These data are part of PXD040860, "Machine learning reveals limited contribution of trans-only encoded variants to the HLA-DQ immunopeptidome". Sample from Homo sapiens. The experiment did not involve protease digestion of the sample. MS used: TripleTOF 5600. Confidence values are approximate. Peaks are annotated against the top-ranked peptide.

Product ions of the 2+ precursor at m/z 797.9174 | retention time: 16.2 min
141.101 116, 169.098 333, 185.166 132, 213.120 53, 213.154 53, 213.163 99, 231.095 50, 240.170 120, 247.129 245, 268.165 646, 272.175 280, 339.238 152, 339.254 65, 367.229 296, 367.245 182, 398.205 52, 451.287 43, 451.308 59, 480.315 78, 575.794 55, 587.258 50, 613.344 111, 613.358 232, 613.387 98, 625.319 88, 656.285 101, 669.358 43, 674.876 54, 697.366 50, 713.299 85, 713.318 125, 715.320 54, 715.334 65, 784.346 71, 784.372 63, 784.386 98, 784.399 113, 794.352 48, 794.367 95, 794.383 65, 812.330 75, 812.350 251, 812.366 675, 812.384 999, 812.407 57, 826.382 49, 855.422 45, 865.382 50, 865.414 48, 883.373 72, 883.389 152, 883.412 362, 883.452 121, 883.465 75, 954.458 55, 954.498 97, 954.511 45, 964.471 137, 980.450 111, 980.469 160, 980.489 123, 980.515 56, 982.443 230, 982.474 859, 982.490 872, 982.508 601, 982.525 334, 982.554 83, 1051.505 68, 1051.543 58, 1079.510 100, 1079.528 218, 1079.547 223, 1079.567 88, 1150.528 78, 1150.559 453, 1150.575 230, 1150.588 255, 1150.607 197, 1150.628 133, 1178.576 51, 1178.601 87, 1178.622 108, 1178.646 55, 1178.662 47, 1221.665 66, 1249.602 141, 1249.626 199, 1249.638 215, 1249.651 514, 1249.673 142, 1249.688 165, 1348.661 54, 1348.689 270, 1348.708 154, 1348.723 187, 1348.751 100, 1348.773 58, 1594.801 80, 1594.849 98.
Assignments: [(247.129, "y2"), (613.358, "y6"), (268.165, "b3"), (826.382, "b8"), (883.412, "b9"), (982.490, "b10"), (1079.528, "b11"), (1150.575, "b12"), (575.794, "b12^2"), (1249.638, "b13"), (625.319, "b13^2"), (1348.708, "b14"), (865.414, "b9-H2O"), (964.471, "b10-H2O"), (240.170, "a3"), (855.422, "a9"), (1051.543, "a11"), (398.205, "internal-PKGD"), (480.315, "internal-PAVVI"), (656.285, "internal-PKGDEE")]
Peptide candidates: {"VAPKGDEEGVPAVVID": "99%"}
Molecular formula: C70H115N17O25 | Theoretical neutral mass: 1593.8250 Da | Mass error: -3.0 ppm | Bond coverage: 8 of 15 | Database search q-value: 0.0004 | Source protein: Plastin-2 (LCP1, P13796) | Organism: Homo sapiens | Neutral mass: 1593.820 Da | Residues the ladder does not order: V1-P3, K4-E8, I15-D16